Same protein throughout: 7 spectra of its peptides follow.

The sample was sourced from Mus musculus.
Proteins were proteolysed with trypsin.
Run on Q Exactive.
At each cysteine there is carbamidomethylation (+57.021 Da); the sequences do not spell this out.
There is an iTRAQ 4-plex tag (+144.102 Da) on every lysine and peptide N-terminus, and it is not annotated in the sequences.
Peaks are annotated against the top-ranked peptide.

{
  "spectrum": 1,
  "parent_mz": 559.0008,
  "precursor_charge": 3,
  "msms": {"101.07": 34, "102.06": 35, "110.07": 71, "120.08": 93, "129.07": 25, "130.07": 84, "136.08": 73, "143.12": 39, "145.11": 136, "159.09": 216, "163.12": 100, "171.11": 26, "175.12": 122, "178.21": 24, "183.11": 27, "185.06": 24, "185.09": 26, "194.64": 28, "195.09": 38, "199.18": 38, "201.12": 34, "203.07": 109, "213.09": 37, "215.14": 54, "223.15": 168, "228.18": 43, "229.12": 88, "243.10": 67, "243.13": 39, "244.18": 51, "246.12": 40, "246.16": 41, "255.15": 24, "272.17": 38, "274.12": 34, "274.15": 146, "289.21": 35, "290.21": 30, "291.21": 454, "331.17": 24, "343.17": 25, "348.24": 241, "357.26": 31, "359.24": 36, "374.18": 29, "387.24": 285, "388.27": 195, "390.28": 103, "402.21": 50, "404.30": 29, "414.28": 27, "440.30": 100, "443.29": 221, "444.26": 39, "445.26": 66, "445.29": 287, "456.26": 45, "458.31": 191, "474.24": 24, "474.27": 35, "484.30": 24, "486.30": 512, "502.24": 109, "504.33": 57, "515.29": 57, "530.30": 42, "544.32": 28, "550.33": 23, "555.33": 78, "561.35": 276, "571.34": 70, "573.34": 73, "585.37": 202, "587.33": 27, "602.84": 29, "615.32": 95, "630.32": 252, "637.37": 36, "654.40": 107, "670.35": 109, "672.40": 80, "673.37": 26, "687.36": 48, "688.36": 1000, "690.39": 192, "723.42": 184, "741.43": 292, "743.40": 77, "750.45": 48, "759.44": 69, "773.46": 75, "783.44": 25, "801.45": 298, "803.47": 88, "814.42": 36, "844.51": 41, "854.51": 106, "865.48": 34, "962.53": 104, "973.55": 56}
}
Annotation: Imm-E = 102.06; cleaved tag = 145.11; a1 = 246.16; b1 = 274.15; y1 = 291.21; a2 = 359.24; b2 = 387.24; y2 = 390.28; a3 = 458.31; b3 = 486.30; y3 = 504.33; y4-17 = 544.32; y4 = 561.35; b4 = 585.37; b5-18 = 654.40; b5 = 672.40; y5-17 = 673.37; y5 = 690.39; b6-18 = 741.43; b6 = 759.44; y6 = 803.47; b7-18 = 854.51
What it could be:
1. ELVVSSIIEGNVK	0.99

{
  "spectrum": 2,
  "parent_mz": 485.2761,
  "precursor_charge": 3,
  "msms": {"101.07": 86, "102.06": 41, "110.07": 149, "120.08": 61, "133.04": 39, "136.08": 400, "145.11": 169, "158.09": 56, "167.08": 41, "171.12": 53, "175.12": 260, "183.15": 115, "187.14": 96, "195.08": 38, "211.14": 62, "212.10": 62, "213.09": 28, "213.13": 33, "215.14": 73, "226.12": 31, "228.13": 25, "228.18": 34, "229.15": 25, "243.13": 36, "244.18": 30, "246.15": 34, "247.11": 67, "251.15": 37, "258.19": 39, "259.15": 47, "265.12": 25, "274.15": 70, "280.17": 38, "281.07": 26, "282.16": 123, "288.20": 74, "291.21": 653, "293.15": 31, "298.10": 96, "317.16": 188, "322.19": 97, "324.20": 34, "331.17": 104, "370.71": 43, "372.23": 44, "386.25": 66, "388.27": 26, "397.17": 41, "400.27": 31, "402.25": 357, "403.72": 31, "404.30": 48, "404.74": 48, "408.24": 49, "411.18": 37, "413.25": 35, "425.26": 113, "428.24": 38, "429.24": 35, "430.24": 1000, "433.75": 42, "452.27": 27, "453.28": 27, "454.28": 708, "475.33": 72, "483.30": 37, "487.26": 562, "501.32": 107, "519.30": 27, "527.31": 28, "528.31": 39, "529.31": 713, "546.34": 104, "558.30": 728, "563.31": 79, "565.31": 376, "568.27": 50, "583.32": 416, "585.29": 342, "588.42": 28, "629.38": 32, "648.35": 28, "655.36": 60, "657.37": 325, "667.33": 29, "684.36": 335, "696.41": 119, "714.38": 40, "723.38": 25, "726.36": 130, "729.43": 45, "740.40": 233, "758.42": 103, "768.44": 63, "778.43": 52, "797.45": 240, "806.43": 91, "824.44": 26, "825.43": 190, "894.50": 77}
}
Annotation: Imm-Q = 101.07; Imm-E = 102.06; Imm-Y = 136.08; cleaved tag = 145.11; TL-28 internal = 187.14; TL internal = 215.14; VQ internal = 228.13; LE internal = 243.13; a1 = 246.15; b1 = 274.15; y1 = 291.21; b2 = 331.17; a3 = 402.25; b3 = 430.24; y2 = 454.28; a4 = 501.32; b4 = 529.31; y3-18 = 565.31; y3 = 583.32; a5 = 629.38; b5 = 657.37; y4 = 696.41; b6-18 = 740.40; b6 = 758.42; y5 = 797.45
What it could be:
1. EGVVQTLEYK	0.99

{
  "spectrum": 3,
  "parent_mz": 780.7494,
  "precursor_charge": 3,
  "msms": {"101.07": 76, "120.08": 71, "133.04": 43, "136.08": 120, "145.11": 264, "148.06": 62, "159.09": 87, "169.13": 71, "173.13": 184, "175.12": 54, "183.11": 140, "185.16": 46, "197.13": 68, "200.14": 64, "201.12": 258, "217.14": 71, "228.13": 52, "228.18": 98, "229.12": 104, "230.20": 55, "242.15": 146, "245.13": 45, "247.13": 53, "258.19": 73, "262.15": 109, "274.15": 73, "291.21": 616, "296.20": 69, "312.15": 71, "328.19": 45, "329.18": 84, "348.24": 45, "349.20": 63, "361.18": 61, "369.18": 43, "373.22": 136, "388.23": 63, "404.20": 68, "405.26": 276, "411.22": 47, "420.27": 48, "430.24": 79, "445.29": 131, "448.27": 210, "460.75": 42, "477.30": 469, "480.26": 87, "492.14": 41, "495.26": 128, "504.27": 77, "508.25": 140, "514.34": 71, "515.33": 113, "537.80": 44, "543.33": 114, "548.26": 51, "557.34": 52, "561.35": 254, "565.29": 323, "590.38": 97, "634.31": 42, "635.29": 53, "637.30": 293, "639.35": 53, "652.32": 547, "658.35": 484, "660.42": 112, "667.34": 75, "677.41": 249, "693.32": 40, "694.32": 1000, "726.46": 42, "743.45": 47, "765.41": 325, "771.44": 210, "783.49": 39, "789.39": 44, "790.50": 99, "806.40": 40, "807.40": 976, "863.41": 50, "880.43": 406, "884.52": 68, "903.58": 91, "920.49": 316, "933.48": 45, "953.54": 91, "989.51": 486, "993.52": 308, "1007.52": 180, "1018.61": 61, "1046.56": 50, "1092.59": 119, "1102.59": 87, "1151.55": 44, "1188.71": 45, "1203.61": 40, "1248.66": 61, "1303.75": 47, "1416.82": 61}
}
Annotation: Imm-Q = 101.07; Imm-F = 120.08; Imm-C(cam) = 133.04; cleaved tag = 145.11; LS-28 internal = 173.13; LS-18 internal = 183.11; QV-28 internal = 200.14; LS internal = 201.12; QV internal = 228.13; LD internal = 229.12; LQ internal = 242.15; b1 = 274.15; y1 = 291.21; VLD internal = 328.19; SLQ internal = 329.18; b2 = 361.18; y2-17 = 388.23; y2 = 405.26; a3 = 480.26; b3 = 508.25; y3-17 = 548.26; y3 = 565.29; y4-18 = 634.31; y4-17 = 635.29; b4 = 637.30; y4 = 652.32; b5 = 694.32; y5 = 765.41; b6-18 = 789.39; b6 = 807.40; y6-17 = 863.41; y6 = 880.43; b7 = 920.49; b8-18 = 989.51; y7 = 993.52; b8 = 1007.52; y8 = 1092.59; b9-18 = 1102.59; y9-17 = 1203.61; b10 = 1248.66
What it could be:
1. ESFEGLLSLQVLDLSCNK	0.99

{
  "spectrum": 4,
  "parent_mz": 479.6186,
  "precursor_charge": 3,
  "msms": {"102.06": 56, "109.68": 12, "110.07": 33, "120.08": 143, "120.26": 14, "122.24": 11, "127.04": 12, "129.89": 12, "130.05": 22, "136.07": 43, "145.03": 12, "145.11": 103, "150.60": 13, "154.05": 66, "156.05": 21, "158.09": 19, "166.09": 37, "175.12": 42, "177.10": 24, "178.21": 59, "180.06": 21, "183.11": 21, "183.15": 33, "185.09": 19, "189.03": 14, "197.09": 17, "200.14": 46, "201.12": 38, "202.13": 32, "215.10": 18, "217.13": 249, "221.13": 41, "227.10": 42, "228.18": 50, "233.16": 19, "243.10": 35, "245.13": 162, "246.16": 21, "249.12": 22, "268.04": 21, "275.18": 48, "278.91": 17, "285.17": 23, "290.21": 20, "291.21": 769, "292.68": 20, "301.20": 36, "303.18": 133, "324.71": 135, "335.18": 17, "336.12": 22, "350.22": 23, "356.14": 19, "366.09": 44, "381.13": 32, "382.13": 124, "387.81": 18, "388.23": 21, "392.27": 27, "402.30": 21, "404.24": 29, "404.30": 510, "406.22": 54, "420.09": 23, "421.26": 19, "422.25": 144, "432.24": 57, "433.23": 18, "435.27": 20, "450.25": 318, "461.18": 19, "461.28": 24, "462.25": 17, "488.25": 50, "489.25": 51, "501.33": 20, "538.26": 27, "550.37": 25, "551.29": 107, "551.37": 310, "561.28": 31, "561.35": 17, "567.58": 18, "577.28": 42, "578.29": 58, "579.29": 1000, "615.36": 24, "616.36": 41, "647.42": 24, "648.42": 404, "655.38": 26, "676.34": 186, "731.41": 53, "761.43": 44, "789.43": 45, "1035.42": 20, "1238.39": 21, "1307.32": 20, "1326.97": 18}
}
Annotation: Imm-E = 102.06; Imm-F = 120.08; cleaved tag = 145.11; b1 = 202.13; PF-28 internal = 217.13; TF-28 internal = 221.13; EP internal = 227.10; PF internal = 245.13; TF internal = 249.12; a2 = 275.18; b2-18 = 285.17; y1 = 291.21; b2 = 303.18; y4^2 = 324.71; y2 = 404.30; a3 = 422.25; b3-18 = 432.24; b3 = 450.25; a4 = 551.29; y3 = 551.37; b4-18 = 561.28; b4 = 579.29; y4 = 648.42; b5 = 676.34; b6 = 789.43
What it could be:
1. GTFEPLPFLK	0.99

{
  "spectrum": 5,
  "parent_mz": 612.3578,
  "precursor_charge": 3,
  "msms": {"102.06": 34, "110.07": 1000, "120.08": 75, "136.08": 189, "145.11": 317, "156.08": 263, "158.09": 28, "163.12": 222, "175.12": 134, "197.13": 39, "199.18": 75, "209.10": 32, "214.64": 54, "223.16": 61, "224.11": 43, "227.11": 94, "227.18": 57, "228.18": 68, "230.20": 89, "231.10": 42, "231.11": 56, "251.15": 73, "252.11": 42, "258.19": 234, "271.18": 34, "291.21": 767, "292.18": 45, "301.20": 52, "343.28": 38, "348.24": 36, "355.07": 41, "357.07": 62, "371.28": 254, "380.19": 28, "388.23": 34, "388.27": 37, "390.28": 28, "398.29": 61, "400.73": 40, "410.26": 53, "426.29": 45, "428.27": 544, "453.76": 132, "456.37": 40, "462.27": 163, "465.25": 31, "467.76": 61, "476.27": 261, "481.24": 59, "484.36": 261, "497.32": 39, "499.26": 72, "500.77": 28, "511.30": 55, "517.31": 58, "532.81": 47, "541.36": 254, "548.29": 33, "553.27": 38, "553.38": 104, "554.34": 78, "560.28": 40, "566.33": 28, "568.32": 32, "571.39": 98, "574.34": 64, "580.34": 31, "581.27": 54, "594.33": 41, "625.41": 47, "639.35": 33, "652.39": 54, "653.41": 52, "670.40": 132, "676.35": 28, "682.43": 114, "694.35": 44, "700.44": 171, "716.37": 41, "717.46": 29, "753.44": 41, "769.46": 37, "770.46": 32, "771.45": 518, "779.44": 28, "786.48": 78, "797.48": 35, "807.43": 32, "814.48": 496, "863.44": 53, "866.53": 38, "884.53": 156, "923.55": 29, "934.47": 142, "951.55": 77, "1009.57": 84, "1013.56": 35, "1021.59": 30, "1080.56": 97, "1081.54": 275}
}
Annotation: Imm-E = 102.06; Imm-H = 110.07; cleaved tag = 145.11; IL-28 internal = 199.18; y2^2 = 214.64; HL-28 internal = 223.16; NH-28 internal = 224.11; IL internal = 227.18; a1 = 230.20; TE internal = 231.10; HL internal = 251.15; NH internal = 252.11; b1 = 258.19; y3^2 = 271.18; y1 = 291.21; a2 = 343.28; b2 = 371.28; ELH internal = 380.19; y2-18 = 410.26; y2 = 428.27; a3 = 456.37; b7-17^2 = 467.76; b7^2 = 476.27; HLTE internal = 481.24; b3 = 484.36; y7^2 = 511.30; b8^2 = 532.81; y3 = 541.36; b4-18 = 553.38; y8^2 = 568.32; b4 = 571.39; b9-18^2 = 574.34; y4-18 = 652.39; y4 = 670.40; y10^2 = 676.35; b5-18 = 682.43; b5 = 700.44; y5-18 = 753.44; y5 = 771.45; a6 = 786.48; b6 = 814.48; y6-18 = 866.53; y6 = 884.53; y7 = 1021.59
What it could be:
1. LILSENHLTELHK	0.99

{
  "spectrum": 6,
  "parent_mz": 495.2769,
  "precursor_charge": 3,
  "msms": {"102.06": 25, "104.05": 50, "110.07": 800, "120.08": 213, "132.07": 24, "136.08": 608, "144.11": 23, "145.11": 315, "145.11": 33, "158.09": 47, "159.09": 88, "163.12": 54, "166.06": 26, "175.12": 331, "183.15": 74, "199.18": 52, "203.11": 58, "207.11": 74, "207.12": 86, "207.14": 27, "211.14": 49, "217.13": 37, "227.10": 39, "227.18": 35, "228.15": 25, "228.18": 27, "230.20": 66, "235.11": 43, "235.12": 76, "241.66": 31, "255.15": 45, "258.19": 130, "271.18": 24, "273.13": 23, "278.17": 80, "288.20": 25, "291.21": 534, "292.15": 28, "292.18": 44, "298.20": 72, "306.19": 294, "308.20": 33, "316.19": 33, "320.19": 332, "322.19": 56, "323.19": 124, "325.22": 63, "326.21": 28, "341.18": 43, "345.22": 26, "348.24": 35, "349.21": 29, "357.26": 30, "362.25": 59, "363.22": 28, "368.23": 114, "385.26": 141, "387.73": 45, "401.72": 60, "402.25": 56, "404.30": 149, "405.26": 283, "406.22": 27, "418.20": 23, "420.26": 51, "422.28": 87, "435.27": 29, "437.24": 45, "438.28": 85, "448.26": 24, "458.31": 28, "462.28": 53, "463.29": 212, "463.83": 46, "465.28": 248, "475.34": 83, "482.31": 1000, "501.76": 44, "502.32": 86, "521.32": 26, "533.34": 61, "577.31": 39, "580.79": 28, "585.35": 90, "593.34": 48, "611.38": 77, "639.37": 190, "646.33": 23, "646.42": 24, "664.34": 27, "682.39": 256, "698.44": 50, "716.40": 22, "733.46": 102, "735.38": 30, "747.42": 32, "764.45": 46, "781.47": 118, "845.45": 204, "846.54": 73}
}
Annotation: Imm-E = 102.06; Imm-H = 110.07; Imm-F = 120.08; Imm-Y = 136.08; cleaved tag = 145.11; y1-17 = 158.09; y1 = 175.12; PI-28 internal = 183.15; YA-28 internal = 207.11; PH-28 internal = 207.12; PI internal = 211.14; EP internal = 227.10; a1 = 230.20; YA internal = 235.11; PH internal = 235.12; y4^2 = 241.66; b1 = 258.19; y2-17 = 271.18; y2 = 288.20; PPI internal = 308.20; b4^2 = 320.19; y3-17 = 368.23; y3 = 385.26; b5^2 = 401.72; b2 = 405.26; b6^2 = 437.24; y4-17 = 465.28; y4 = 482.31; b7^2 = 501.76; b3 = 502.32; y5-18 = 593.34; a4 = 611.38; b4 = 639.37; y6 = 682.39; y7 = 845.45
What it could be:
1. IFPHYAEPPIR	0.99

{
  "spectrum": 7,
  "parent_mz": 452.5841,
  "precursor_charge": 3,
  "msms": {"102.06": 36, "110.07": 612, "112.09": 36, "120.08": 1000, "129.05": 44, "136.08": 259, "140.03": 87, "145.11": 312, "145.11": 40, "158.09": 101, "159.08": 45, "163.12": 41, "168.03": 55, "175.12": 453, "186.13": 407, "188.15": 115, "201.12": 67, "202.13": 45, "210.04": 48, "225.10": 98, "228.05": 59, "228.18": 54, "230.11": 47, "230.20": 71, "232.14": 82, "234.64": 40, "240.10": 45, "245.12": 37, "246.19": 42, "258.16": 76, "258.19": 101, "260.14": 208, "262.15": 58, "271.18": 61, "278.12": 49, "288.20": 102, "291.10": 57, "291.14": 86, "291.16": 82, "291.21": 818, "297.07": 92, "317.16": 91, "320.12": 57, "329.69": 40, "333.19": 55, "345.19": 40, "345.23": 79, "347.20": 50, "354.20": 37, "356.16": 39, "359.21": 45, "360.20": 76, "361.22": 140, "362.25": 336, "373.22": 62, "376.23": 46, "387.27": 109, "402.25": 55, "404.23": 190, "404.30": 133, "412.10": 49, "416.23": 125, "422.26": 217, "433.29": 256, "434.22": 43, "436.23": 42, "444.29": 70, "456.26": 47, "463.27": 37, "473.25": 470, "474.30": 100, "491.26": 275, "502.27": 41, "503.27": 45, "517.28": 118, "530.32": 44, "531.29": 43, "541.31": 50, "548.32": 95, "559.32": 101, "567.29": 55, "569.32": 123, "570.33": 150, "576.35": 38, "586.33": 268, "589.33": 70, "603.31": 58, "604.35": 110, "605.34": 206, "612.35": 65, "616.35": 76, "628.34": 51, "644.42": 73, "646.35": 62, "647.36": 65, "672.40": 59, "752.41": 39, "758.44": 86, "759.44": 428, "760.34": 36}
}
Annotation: Imm-F = 120.08; cleaved tag = 145.11; b1 = 232.14; y1 = 291.21; FGD internal = 320.12; b2 = 333.19; y2-17 = 345.23; y2 = 362.25; a3 = 376.23; b3 = 404.23; y3 = 433.29; a4 = 463.27; b4-18 = 473.25; b4 = 491.26; y4-17 = 531.29; y4 = 548.32; a5 = 576.35; b5-18 = 586.33; b5 = 604.35; y5 = 605.34; y6 = 752.41
What it could be:
1. STASLFGDAAK	0.99

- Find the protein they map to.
  Leucine rich repeat containing 37 (Lrrc37, A2A9H6).